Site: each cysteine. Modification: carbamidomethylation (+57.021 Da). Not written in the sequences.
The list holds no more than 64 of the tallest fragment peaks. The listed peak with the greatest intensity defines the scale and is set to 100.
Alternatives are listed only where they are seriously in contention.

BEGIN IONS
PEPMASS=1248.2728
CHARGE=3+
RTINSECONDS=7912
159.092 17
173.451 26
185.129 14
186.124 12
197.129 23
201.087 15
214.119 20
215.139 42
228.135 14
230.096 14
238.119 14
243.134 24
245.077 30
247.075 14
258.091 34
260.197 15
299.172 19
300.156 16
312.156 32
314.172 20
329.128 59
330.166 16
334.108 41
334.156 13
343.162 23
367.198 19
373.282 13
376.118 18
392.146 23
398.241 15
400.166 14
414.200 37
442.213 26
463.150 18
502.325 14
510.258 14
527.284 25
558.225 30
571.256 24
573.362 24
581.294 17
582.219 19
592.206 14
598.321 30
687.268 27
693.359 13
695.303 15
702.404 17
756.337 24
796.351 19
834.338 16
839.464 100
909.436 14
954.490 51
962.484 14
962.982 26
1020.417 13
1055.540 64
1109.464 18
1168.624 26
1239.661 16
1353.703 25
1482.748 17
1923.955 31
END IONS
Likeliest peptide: ELSMDEFWALNVEAIAPCALENAITN[Deamidated]HEAELIK
Probability correct: 0.50
Runners-up: EISMDEFWALNVEAIAPCALENAITN[Deamidated]HEAELIK (0.50)
Neutral mass: 3741.797 Da
Fragment ions (top candidate):
imm W: 159.092
internal AL: 185.129
internal NV-CO: 186.124
internal EA: 201.087
internal NV: 214.119
a2: 215.139
internal LN: 228.135
internal PC-CO: 230.096
b2: 243.134
internal DE: 245.077
internal MD: 247.075
internal PC: 258.091
y2: 260.197
internal ALN: 299.172
internal VEA: 300.156
b3-H2O: 312.156
internal EAI: 314.172
internal APC: 329.128
b3: 330.166
internal SMD: 334.108
internal FW: 334.156
internal NVE: 343.162
y3: 373.282
internal MDE: 376.118
internal DEF: 392.146
internal ALNV: 398.241
internal APCA: 400.166
internal NVEA: 414.200
internal IAPC: 442.213
internal SMDE: 463.150
y4: 502.325
b5-H2O: 558.225
internal PCALE: 571.256
y5: 573.362
b6-H2O: 687.268
y6: 702.404
b7-H2O: 834.338
y7: 839.464
y8: 954.490
y17²⁺: 962.484
y17²⁺ 13C: 962.982
b8-H2O: 1020.417
y9: 1055.540
b9: 1109.464
y10: 1168.624
y11: 1239.661
y12: 1353.703
y13: 1482.748
y17: 1923.955

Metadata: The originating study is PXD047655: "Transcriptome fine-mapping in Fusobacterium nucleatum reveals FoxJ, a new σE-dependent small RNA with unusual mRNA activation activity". In terms of species, the sample is from Fusobacterium nucleatum subsp. nucleatum ATCC 23726. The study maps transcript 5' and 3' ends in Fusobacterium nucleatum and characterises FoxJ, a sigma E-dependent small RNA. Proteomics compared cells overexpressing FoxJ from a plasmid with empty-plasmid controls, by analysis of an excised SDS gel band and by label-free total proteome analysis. Recorded for this sample: strain: ATCC 23726; material: cells; genome: NZ_CP028109.1. The protein sample was treated with trypsin for digestion. Mass spectrometer Orbitrap Fusion, fragmentation HCD.